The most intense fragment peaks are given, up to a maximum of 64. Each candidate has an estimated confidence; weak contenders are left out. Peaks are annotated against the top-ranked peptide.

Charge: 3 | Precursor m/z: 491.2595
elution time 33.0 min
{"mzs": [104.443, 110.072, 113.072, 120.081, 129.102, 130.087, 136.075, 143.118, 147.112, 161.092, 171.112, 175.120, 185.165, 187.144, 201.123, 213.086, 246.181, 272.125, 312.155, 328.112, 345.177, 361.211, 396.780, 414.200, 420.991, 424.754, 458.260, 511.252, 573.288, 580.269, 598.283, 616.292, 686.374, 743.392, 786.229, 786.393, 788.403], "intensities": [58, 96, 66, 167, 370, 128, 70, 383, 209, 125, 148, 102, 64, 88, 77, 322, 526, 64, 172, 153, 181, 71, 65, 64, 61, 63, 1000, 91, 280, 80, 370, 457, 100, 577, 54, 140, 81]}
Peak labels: 147.112 y1; 246.181 y2; 361.211 y3; 458.260 y4; 573.288 y5; 686.374 y6; 743.392 y7; 345.177 b3; 616.292 b6; 786.393 b8; 129.102 y1-18; 130.087 y1-17; 511.252 b5-18; 598.283 b6-18; 143.118 internal LG-28; 171.112 internal LG; 201.123 internal SL; 213.086 internal DP; 272.125 internal PSS; 312.155 internal PDV; 328.112 internal DPD
Interpretation: KTDPSSLGIDPDVK (99%)
Modifications: none
Formula: C63H106N16O24
Monoisotopic mass: 1470.7566 Da
Error: +0.1 ppm
Bond coverage: 9 of 13
From protein: Carboxypeptidase (ASPBRDRAFT_148929, A0A1L9UNY5)
Location: 139-152
Protein's organism: Aspergillus brasiliensis
Neutral mass: 1470.757 Da
Order taken from the database: K1-D3, P4-S6

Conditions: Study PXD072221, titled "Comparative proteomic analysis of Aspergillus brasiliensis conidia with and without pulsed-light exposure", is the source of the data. The sample was prepared from Aspergillus brasiliensis CBS 101740. Sample details: strain: CBS 101740; material: conidia; treatment: pulsed light; dose: 1.24 J/cm2. Digested with trypsin. Run on Q Exactive HF.